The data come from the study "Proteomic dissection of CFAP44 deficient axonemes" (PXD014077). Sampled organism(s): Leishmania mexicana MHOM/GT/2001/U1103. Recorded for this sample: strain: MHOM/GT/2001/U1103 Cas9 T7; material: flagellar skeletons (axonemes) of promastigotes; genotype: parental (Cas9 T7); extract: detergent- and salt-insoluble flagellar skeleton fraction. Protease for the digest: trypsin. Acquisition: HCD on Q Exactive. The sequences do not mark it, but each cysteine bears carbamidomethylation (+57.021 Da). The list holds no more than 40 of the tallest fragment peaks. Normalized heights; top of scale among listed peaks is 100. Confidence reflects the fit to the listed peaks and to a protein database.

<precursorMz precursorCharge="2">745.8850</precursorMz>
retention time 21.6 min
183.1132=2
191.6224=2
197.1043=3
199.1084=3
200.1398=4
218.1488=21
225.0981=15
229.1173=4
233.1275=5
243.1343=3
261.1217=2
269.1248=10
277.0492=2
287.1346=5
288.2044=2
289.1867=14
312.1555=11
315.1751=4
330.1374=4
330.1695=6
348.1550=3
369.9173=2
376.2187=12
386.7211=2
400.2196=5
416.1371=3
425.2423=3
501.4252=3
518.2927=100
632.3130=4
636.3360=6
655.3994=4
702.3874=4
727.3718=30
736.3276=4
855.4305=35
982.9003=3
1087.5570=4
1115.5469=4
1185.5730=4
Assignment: GTRPTVDQPYSAAK (prob. 90%)
Calculated mass: 1489.7525 Da
Share of listed intensity explained: 38%
Measured neutral mass: 1489.755 Da
Peak annotations:
183.1132=2 ?
191.6224=2 ?
197.1043=3 ?
199.1084=3 ?
200.1398=4 y2-H2O
218.1488=21 y2
225.0981=15 ?
229.1173=4 ?
233.1275=5 ?
243.1343=3 ?
261.1217=2 ?
269.1248=10 ?
277.0492=2 ?
287.1346=5 ?
288.2044=2 ?
289.1867=14 y3
312.1555=11 ?
315.1751=4 b3
330.1374=4 ?
330.1695=6 ?
348.1550=3 internal-PYS
369.9173=2 ?
376.2187=12 y4
386.7211=2 ?
400.2196=5 ?
416.1371=3 ?
425.2423=3 ?
501.4252=3 ?
518.2927=100 ?
632.3130=4 ?
636.3360=6 y6
655.3994=4 ?
702.3874=4 ?
727.3718=30 b7
736.3276=4 ?
855.4305=35 b8
982.9003=3 ?
1087.5570=4 a10
1115.5469=4 b10
1185.5730=4 ?